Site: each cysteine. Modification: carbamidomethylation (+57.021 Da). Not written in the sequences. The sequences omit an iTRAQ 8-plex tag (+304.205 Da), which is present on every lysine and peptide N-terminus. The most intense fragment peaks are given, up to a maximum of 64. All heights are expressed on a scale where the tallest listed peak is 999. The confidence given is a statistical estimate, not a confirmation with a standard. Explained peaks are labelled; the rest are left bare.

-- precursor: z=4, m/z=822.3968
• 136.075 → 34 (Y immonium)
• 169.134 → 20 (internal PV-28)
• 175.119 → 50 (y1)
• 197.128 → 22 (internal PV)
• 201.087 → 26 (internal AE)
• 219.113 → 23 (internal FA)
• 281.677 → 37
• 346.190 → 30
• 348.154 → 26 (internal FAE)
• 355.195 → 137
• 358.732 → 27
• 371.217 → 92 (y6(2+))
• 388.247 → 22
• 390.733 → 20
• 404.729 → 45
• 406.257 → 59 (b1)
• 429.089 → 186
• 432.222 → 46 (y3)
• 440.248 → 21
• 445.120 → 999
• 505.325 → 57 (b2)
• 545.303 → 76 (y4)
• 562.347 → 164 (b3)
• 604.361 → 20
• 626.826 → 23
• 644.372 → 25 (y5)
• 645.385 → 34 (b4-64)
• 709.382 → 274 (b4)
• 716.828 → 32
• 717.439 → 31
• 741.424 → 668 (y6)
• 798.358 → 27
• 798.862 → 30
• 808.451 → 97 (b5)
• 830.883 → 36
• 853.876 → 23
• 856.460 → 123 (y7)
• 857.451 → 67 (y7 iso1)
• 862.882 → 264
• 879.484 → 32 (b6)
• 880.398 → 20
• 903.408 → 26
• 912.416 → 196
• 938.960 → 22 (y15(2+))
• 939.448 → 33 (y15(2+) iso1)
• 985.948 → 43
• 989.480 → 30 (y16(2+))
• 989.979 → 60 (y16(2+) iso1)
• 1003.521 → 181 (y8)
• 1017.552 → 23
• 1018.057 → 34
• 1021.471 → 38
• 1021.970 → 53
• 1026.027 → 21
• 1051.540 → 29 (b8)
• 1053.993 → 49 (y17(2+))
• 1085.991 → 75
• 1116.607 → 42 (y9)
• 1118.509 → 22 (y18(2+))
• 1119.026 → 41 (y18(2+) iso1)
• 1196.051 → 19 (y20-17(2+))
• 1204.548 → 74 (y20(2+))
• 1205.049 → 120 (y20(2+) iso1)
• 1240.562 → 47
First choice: TVGM(ox)VAGDEETYEVFAELFDPVIQER, carrying a sodium ion in place of a proton (+21.982 Da) at an undetermined site (90%)
Protein match: Creatine kinase U-type, mitochondrial (Ckmt1, P25809); Precursor neutral mass: 3285.558 Da

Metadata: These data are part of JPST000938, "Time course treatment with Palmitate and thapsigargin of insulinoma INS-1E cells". The sample derives from Rattus rattus. For digestion, trypsin was used. The mass spectrometer used was LTQ Orbitrap Velos, with HCD as the fragmentation method.